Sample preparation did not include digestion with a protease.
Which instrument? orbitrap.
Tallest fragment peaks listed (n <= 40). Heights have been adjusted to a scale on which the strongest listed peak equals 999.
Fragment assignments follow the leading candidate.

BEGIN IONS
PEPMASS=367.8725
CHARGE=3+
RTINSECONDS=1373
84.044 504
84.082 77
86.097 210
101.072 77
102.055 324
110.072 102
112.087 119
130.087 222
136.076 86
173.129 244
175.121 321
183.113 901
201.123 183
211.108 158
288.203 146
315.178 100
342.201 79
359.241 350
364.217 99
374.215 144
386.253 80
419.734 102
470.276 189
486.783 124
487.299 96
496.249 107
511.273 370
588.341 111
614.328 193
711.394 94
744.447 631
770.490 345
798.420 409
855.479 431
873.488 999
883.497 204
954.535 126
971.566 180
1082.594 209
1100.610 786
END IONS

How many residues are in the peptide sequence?
The peptide has 9 residues.

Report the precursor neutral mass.
1100.596 Da [(m/z − 1.00728) × 3].

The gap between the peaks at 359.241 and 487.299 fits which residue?
The distance between the peaks is 128.058, which fits the residue mass of glutamine (Q), 128.059.

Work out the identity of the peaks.
84.044 immonium E-18, 86.097 immonium L/I, 101.072 immonium Q, 102.055 a1, 112.087 immonium R-17, 175.121 y1, 201.123 a2, 211.108 b2-18, 288.203 y2, 359.241 y3, 364.217 y6-17^2, 470.276 y4-17, 486.783 y8^2, 487.299 y4, 496.249 b4-18, 588.341 y5, 744.447 y6, 855.479 y7-18, 873.488 y7

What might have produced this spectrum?
1. EVERTQALR (secure, 99%)

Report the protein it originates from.
Rapamycin-insensitive companion of mTOR (RICTOR, Q6R327), residues 140 to 148.